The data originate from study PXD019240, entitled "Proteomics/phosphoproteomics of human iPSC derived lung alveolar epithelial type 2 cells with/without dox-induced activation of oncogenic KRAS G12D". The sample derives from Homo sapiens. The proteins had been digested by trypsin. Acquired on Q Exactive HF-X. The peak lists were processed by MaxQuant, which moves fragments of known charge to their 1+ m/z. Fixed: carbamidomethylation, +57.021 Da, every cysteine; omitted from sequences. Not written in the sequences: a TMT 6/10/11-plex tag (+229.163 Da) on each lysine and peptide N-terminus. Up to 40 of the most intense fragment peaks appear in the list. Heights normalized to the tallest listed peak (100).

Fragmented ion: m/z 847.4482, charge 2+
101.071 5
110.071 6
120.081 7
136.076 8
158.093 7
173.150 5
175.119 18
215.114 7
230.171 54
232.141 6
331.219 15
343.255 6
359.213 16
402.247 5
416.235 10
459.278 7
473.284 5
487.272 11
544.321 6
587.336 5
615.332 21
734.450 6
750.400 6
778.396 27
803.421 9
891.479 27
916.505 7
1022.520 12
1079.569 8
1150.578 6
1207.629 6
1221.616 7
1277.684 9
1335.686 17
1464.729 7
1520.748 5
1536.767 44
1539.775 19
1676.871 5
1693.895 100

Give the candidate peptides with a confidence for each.
- EGAQYLMQAAGLGR (0.99)

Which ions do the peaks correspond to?
175.119	y1
232.141	y2
402.247	y4
473.284	y5
544.321	y6
803.421	y8
916.505	y9
1079.569	y10
1207.629	y11
1335.686	y13
359.213	b1
416.235	b2
487.272	b3
615.332	b4
778.396	b5
891.479	b6
1022.520	b7
1150.578	b8
1221.616	b9
158.093	y1-NH3
215.114	y2-NH3
331.219	a1
459.278	a3
587.336	a4
750.400	a5
1693.895	precursor
101.071	immonium Q
136.076	immonium Y
230.171	intact tag

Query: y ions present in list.
y1, y2, y4, y5, y6, y8, y9, y10, y11 and y13.

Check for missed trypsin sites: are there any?
Missed cleavages: none.

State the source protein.
Solute carrier family 12 member 2 (SLC12A2, P55011), residues 865 to 878.